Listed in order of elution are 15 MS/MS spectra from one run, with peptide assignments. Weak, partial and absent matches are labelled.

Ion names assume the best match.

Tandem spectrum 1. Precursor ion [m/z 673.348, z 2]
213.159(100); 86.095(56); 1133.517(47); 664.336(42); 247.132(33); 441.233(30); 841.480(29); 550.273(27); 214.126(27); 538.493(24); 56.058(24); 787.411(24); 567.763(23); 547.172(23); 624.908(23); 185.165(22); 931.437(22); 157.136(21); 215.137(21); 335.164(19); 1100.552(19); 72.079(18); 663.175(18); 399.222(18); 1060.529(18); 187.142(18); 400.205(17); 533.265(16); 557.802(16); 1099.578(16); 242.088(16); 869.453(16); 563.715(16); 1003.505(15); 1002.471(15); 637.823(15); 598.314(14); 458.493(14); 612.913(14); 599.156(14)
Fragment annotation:
mz,ion
247.132,y2
931.437,y8
1002.471,y9
1133.517,y10
213.159,b2
1099.578,b10
550.273,b10^2+
598.314,b11-NH3^2+
185.165,a2
664.336,precursor-H2O^2+
187.142,int. TL-CO
215.137,int. TL
72.079,V immonium
86.095,L/I immonium
Best match: VLMATNRPDTLD 0.30; else none of these 0.70
Neutral mass: 1344.681 Da

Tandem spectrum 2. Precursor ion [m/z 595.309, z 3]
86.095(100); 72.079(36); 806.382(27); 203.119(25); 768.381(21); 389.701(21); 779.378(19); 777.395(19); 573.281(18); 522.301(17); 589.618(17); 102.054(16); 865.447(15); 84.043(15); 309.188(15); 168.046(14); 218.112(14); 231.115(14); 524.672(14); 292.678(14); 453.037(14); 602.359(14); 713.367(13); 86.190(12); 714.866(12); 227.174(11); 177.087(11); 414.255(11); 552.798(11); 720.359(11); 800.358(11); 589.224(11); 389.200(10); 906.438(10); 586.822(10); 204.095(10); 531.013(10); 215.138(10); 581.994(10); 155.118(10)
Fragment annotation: none made
Best match: unknown
Neutral mass: 1782.905 Da

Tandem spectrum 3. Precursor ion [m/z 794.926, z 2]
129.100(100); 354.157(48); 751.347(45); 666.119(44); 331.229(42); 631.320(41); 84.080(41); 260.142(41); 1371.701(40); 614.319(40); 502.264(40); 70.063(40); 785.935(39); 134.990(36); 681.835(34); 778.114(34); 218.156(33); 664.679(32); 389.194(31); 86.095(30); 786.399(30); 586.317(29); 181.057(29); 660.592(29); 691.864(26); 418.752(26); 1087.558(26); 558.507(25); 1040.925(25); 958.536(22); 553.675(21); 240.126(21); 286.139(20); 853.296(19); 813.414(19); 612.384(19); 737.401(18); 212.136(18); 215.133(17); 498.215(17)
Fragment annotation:
mz,ion
331.229,y3
958.536,y9
260.142,b2
502.264,b4
631.320,b5
1371.701,b12
813.414,b7-H2O
785.935,precursor-H2O^2+
786.399,precursor-NH3^2+
70.063,P immonium
84.080,K-NH3 immonium
86.095,L/I immonium
Best match: MKELESICNPIIAK 0.40; else none of these 0.60
Neutral mass: 1587.837 Da

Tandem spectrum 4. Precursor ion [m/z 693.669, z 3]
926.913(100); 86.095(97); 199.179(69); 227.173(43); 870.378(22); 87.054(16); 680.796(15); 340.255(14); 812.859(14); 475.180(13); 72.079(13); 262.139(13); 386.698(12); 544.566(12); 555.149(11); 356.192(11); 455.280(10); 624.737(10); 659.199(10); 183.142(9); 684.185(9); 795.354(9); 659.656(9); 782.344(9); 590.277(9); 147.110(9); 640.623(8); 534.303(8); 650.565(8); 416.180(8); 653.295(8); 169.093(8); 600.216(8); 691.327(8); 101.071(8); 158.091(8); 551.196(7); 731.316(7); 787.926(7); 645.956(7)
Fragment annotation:
mz,ion
262.139,y2
795.354,y9
680.796,y15^2+
812.859,y17^2+
870.378,y18^2+
926.913,y19^2+
227.173,b2
340.255,b3
455.280,b4
199.179,a2
86.095,L/I immonium
Best match: IIIDTYGGWGAHGGGAFSGKD 0.90
Modifications: none
Matched intensity: 60%
Backbone bonds with an ion: 6 of 20
Neutral mass: 2077.985 Da

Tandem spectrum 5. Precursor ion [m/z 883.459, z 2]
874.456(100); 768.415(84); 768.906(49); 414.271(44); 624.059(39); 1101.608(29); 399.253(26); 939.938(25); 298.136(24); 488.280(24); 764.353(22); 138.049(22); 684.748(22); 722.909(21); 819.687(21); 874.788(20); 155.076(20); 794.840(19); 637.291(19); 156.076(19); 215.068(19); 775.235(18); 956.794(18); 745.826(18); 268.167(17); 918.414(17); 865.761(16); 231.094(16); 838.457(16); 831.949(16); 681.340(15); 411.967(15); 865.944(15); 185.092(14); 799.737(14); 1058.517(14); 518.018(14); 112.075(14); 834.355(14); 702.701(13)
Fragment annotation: none made
Best match: unidentified
Neutral mass: 1764.903 Da

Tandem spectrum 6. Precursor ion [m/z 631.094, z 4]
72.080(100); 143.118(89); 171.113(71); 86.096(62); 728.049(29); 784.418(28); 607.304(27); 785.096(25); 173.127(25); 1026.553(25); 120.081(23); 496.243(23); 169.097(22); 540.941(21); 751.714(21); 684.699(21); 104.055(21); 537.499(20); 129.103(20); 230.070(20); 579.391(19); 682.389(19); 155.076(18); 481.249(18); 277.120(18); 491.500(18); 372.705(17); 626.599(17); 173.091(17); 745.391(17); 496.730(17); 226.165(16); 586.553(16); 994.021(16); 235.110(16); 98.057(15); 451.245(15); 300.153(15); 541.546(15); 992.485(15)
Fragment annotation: none made
Best match: unknown
Neutral mass: 2520.347 Da

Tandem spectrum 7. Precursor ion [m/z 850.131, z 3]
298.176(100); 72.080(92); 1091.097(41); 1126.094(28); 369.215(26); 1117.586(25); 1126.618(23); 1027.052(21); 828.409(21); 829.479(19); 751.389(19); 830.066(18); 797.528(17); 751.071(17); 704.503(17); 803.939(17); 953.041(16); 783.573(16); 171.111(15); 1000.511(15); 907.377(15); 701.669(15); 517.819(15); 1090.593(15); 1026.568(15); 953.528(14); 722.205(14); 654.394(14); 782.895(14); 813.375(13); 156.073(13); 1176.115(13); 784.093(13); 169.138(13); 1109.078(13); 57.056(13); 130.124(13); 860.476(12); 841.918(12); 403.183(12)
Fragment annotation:
mz,ion
517.819,y9^2+
860.476,y15^2+
1026.568,y18^2+
1090.593,y19^2+
1126.094,y20^2+
751.071,y20^3+
784.093,y21^3+
298.176,b3
369.215,b4
1117.586,y20-NH3^2+
171.111,a2
72.080,V immonium
Best match: (+27.99)-AVVAQFNADQLLTDRPHVSALVR 0.35; else none of these 0.65
Neutral mass: 2547.371 Da

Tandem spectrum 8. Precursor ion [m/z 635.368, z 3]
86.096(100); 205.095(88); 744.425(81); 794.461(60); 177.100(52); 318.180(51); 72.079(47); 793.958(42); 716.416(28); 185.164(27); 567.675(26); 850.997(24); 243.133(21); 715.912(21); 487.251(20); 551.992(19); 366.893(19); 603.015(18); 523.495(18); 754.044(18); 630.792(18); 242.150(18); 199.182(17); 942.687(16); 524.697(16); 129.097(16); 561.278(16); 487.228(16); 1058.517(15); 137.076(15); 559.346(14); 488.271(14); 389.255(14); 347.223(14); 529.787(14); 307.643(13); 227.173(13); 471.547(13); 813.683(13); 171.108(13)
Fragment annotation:
mz,ion
715.912,y13^2+
744.425,y14^2+
793.958,y15^2+
205.095,b2
318.180,b3
177.100,a2
199.182,int. II-CO
227.173,int. II
487.251,int. PEFI
72.079,V immonium
86.096,L/I immonium
716.416,y13^2+ 13C
794.461,y15^2+ 13C
Best match: GFLVGGASLKPEFIDIIK 0.60; else none of these 0.40
Neutral mass: 1903.082 Da

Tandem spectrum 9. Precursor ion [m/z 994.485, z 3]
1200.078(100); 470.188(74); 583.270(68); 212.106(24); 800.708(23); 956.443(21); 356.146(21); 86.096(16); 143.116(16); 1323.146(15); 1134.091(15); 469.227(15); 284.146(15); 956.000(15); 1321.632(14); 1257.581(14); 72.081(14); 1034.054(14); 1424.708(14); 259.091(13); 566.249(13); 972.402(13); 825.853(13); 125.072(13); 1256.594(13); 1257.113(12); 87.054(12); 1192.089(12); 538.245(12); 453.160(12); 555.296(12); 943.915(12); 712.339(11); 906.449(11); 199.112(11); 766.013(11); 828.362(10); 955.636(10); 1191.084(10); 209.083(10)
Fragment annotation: none made
Best match: unidentified
Neutral mass: 2980.433 Da

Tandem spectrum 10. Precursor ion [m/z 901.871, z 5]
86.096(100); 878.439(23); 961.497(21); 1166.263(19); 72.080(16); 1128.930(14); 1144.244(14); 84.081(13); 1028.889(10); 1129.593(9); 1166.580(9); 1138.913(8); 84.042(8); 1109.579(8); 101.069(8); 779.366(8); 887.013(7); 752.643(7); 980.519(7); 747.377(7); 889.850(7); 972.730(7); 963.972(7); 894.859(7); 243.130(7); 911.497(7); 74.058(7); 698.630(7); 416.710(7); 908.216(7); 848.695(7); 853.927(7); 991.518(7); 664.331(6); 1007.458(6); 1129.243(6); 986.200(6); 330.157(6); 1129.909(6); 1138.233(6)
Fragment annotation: none made
Best match: not identified
Neutral mass: 4504.319 Da

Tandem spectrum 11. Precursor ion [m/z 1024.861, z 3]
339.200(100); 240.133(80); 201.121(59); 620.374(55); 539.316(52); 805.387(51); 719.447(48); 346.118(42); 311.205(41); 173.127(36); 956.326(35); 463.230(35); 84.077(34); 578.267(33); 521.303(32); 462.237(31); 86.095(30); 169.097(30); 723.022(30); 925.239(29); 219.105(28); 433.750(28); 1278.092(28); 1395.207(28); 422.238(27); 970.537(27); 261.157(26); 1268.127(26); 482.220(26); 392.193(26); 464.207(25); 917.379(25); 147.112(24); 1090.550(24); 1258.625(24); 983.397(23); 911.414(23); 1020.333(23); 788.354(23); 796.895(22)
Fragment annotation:
mz,ion
147.112,y1
261.157,y2
392.193,y3
463.230,y4
578.267,y5
805.387,y7
1090.550,y10
201.121,b2
539.316,b6
788.354,y7-NH3
1258.625,y24-H2O^2+
422.238,b5-H2O
521.303,b6-H2O
173.127,a2
240.133,int. PAA
339.200,int. VPAA
86.095,L/I immonium
Best match: TVPAAVPAIVFLSGGQSEEEATLNLN(+0.98)AMNK 0.85; else none of these 0.15
Modifications: deamidation on N26
Matched intensity: 49%
Backbone bonds with an ion: 9 of 29
Protein match: Fructose-bisphosphate aldolase (L484_013807, W9R450)
Location: 254-283
Neutral mass: 3071.561 Da

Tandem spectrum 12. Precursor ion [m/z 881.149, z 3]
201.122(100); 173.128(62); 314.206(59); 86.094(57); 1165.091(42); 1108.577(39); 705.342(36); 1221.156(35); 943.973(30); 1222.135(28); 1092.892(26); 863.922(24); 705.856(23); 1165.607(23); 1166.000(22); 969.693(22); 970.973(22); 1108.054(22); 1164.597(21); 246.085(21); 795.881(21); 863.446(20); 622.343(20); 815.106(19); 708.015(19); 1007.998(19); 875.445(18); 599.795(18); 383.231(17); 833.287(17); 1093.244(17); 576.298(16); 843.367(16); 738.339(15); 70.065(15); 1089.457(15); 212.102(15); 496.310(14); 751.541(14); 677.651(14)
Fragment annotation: none made
Best match: unidentified
Neutral mass: 2640.425 Da

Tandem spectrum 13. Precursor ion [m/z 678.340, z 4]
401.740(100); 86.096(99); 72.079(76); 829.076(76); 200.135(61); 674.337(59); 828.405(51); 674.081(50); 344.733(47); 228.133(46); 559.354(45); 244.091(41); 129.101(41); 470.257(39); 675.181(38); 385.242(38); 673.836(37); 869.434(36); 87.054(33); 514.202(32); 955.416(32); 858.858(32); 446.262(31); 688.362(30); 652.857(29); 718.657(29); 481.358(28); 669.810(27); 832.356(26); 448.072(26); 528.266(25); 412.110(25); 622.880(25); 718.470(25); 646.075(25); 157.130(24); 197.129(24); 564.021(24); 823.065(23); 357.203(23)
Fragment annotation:
mz,ion
446.262,y4
559.354,y5
401.740,y7^2+
688.362,y12^2+
858.858,y15^2+
828.405,y22^3+
228.133,b2
87.054,a1
200.135,a2
673.836,precursor-H2O^4+
674.081,precursor-NH3^4+
244.091,int. QD
385.242,int. LTVA
470.257,int. LQDI
72.079,V immonium
86.096,L/I immonium
674.337,precursor-NH3^4+ 13C
Best match: NLQDIIAILGMDELSEDDKLTVAR + a calcium ion in place of two protons (+37.947 Da) (site open) 0.40; else none of these 0.60
Neutral mass: 2709.331 Da

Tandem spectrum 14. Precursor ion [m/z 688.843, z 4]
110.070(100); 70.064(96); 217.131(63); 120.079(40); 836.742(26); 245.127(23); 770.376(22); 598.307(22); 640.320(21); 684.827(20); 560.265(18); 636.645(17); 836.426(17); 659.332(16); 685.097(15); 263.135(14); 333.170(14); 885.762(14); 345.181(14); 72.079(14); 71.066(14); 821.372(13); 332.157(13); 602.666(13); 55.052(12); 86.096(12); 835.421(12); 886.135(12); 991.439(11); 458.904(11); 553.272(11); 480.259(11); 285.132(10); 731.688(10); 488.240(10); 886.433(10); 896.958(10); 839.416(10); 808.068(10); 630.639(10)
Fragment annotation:
mz,ion
835.421,y7
896.958,y15^2+
598.307,y15^3+
636.645,y16^3+
731.688,y18^3+
836.742,y21^3+
885.762,y22^3+
245.127,b2
332.157,b3
560.265,b5
659.332,b6
839.416,y14-H2O^2+
217.131,a2
285.132,int. HF
70.064,P immonium
72.079,V immonium
86.096,L/I immonium
110.070,H immonium
120.079,F immonium
71.066,P immonium 13C
Best match: PFSLDVWDPFKDFSVHFPSELSR 0.70; else none of these 0.30
Neutral mass: 2751.343 Da

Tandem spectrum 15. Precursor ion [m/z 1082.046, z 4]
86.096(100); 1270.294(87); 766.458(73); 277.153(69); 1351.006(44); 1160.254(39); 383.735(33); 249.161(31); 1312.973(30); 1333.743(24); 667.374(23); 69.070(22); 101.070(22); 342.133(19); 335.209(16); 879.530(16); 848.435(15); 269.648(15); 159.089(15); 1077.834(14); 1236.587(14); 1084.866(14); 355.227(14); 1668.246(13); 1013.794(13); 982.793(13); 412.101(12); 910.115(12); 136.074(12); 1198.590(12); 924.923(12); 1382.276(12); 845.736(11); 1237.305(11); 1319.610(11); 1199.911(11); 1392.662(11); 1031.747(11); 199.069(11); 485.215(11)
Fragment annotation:
mz,ion
335.209,y6^2+
766.458,y7
383.735,y7^2+
879.530,y8
1333.743,y12
667.374,y12^2+
1160.254,y30^3+
1198.590,y31^3+
277.153,b2
249.161,a2
342.133,int. PED
86.096,L/I immonium
101.070,Q immonium
136.074,Y immonium
159.089,W immonium
Best match: LYIQTLDPADEDKFDFDILDTTTIWPEDLIPLQPVGR with a sodium ion in place of a proton (+21.982 Da); the site is not settled 0.40; else none of these 0.60
Neutral mass: 4324.155 Da

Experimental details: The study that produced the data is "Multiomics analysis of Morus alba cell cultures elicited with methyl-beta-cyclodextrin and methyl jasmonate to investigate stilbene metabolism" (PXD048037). Sample: Morus alba. The protease here was trypsin. Tandem mass spectra were obtained on 6550 iFunnel Q-TOF LC/MS by means of CID fragmentation.